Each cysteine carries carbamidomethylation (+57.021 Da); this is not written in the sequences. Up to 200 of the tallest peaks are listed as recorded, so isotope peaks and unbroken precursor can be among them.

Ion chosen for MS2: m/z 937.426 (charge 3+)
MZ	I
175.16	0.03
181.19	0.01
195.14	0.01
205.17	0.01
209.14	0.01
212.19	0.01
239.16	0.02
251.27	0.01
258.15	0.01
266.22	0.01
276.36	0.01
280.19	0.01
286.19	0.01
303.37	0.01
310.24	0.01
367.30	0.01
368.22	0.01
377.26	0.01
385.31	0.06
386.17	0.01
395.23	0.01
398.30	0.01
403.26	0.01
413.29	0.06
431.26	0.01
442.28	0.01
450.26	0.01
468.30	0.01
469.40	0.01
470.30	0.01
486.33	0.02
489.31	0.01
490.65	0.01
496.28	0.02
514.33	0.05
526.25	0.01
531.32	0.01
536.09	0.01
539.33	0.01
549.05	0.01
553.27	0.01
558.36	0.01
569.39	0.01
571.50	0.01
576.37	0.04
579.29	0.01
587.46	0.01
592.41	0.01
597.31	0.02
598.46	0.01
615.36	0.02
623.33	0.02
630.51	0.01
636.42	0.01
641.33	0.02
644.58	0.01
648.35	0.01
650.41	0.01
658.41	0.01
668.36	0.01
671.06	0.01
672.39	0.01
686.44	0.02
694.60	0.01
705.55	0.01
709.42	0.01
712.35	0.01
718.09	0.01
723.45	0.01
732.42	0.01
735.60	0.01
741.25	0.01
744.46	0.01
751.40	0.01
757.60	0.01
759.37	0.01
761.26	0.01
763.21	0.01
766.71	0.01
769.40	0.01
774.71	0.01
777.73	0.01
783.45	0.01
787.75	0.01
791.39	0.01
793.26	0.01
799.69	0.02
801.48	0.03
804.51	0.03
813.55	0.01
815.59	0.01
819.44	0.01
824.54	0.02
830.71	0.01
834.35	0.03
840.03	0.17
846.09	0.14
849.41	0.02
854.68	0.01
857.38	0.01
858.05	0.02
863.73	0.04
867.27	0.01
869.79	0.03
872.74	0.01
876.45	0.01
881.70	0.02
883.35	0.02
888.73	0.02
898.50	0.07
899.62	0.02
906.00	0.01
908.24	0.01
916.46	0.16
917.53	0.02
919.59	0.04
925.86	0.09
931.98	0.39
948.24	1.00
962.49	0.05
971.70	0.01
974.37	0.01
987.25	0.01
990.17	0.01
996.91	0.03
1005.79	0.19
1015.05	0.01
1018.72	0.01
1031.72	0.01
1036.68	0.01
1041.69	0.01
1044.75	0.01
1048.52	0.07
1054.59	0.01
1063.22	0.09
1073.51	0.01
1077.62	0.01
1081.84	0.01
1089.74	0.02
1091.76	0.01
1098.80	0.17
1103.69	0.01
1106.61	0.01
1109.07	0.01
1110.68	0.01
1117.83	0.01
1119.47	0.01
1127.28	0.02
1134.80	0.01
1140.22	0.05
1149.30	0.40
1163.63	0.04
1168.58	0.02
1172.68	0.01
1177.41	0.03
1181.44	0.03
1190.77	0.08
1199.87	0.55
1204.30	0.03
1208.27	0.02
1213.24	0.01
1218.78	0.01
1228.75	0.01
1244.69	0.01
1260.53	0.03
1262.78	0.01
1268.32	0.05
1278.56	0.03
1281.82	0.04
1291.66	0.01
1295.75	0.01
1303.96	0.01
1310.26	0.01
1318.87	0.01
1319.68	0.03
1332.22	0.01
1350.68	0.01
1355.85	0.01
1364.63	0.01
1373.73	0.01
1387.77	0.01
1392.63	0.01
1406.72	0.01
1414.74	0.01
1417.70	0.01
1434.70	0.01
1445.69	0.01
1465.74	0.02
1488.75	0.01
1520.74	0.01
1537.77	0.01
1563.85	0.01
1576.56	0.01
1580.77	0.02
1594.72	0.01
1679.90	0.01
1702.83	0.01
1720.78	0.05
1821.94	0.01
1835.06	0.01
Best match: FGAHTTADDPTVYRDDDEVESWKR
Confidence: firm
Competing matches: none close
Elemental formula: C121H176N34O44; Theoretical neutral mass: 2809.2580 Da; Explained intensity: 63%; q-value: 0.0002; Order not shown by the fragments: F1-G2, P10-R14, D17-E18, V19-E20, S21-K23
Annotated peaks: y1 (175.16), y4 (576.37), y6 (804.51), y8 (1048.52), y9 (1163.63), y10 (1278.56), y15(2+) (948.24), y16(2+) (1005.79), y17(2+) (1063.22), y18(2+) (1098.80), y19(2+) (1149.30), y20(2+) (1199.87), y21(2+) (1268.32), y21(3+) (846.09), y22(3+) (869.79), b4 (413.29), b5 (514.33), b6 (615.36), b7 (686.44), b8 (801.48), b9 (916.46), y10-H2O (1260.53), y19-H2O(2+) (1140.22), y20-H2O(2+) (1190.77), b6-H2O (597.31), b9-H2O (898.50), a4 (385.31), y13-H2O(2+) or y21-H2O(3+) (840.03), b6-H2O 13C (598.46), b9-H2O 13C (899.62), b9 13C (917.53)

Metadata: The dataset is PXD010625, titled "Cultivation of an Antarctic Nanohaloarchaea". Sample details: run type: fraction series; organism: Candidatus Nanohaloarchaeum antarcticus with Halorubrum lacusprofundi (enrichment co-culture); material: cells (whole cell protein extract); extract: SDS-PAGE gel slice, in-gel trypsin digest; fraction: gel slice below 52 kDa. Proteins were proteolysed with trypsin. Acquired on Orbitrap Fusion Lumos. Fragment masses are of low resolution, good to about 0.5 m/z.